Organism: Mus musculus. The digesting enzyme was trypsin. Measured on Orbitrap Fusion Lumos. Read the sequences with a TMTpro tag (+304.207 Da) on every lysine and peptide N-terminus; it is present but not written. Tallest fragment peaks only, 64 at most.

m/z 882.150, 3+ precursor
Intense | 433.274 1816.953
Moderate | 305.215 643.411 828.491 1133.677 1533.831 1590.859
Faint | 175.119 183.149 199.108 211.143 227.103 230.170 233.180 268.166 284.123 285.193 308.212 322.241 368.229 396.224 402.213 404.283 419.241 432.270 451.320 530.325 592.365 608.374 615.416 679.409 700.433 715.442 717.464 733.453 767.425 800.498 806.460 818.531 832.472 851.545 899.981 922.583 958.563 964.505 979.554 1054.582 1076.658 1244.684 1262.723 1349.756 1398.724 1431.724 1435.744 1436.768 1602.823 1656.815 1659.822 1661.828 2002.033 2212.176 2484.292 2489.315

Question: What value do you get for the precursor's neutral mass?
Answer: 2643.428 Da, calculated as (m/z − 1.00728) × 3.

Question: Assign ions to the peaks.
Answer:
175.119 → y1
183.149 → PI-CO internal
199.108 → PE-CO internal
211.143 → PI internal
227.103 → PE internal
268.166 → PIG internal
284.123 → PEG internal
305.215 → intact tag
396.224 → PIGQ internal
402.213 → y3-NH3
419.241 → y3
433.274 → b1
530.325 → b2
615.416 → a3
643.411 → b3
700.433 → b4
767.425 → y12 2+
800.498 → a5
828.491 → b5
851.545 → y4
899.981 → y15-H2O 2+
922.583 → y5
964.505 → y16-NH3 2+
1054.582 → b7
1076.658 → y7
1133.677 → y8
1262.723 → y9
1349.756 → y10
1436.768 → y11
1533.831 → y12
1590.859 → y13
1816.953 → y15
2002.033 → y17
2212.176 → y19

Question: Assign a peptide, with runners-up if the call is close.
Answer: QPIGQPEGPSSEGPGAKPFR
Est. probability: 99%